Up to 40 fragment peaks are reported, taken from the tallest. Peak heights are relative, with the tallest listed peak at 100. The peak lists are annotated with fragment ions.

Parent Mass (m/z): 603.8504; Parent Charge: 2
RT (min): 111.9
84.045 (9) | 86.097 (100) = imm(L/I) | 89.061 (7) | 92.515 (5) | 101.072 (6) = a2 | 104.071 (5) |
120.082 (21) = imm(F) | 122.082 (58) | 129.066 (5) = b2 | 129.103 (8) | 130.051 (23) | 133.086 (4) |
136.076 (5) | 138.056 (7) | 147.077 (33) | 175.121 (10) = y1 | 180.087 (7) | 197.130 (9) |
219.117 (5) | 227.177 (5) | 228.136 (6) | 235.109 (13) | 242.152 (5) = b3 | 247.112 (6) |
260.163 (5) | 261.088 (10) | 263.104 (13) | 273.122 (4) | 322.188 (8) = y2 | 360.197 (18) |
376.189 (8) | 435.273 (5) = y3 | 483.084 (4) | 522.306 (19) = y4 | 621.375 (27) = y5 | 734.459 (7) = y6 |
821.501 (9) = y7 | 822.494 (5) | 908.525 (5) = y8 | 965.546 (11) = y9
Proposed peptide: GALGSSIVSLFR
Chance of being right: 99%
Formula: C54H91N15O16
Theoretical neutral mass: 1205.6768 Da
Mass error: +7.8 ppm
Matched intensity: 46%
Bond coverage: 10 of 11
Residues the ladder does not order: G1-A2

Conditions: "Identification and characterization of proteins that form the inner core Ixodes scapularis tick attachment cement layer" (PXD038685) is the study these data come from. Species listed for the study: Ixodes scapularis and Oryctolagus cuniculus. Sample details: extract: urea protein extract, trypsin digest. The proteins underwent trypsin digestion. For these measurements the instrument was Q Exactive HF.